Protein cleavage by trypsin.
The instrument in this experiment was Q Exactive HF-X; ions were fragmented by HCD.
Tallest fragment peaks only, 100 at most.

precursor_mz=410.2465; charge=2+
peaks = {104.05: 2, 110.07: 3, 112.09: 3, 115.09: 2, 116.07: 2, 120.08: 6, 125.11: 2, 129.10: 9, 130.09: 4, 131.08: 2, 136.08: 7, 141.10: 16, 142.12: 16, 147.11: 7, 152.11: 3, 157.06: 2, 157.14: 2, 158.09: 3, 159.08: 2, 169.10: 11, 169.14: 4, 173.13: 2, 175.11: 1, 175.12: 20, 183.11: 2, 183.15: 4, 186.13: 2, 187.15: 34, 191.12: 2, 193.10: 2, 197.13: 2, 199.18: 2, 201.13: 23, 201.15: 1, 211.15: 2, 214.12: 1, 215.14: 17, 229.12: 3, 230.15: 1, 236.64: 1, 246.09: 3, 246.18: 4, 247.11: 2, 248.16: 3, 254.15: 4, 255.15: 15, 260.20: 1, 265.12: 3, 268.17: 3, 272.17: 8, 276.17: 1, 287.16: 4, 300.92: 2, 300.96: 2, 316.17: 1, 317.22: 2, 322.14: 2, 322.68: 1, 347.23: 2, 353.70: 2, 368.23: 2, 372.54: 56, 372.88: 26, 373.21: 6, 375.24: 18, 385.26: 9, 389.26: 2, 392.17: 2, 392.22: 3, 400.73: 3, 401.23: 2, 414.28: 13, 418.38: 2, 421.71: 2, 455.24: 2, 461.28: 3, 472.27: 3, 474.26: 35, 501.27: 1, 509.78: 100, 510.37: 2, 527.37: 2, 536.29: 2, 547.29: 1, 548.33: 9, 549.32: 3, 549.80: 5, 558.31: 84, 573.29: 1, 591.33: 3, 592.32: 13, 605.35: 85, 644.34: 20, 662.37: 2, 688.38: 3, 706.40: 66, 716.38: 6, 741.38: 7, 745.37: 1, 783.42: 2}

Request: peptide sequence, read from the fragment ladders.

The precursor ion (m/z 410.2465, charge 2+) has a neutral mass of 818.478 Da.

The y ions, taken from the C-terminus, build up from water plus a proton (19.018):
y1 175.12: +156.10 = R
y2 272.17: +97.05 = P
y3 385.26: +113.09 = L/I
y4 548.33: +163.07 = Y
y5 605.35: +57.02 = G
y6 706.40: +101.05 = T
What remains between the final y ion and the whole peptide (MH+)? 113.09 = L/I

ITGYLPR, calculated mass 818.465 Da, is the peptide that was matched. These steps cannot tell L from I.

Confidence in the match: very strong, 99%
Matched peaks:
175.12  y1
272.17  y2
385.26  y3
548.33  y4
605.35  y5
706.40  y6
353.70  y6²⁺
215.14  b2
158.09  y1-NH3
255.15  y2-NH3
368.23  y3-NH3
688.38  y6-H2O
197.13  b2-H2O
254.15  b3-H2O
187.15  a2
322.14  internal TGY
112.09  Imm-R-NH3
136.08  Imm-Y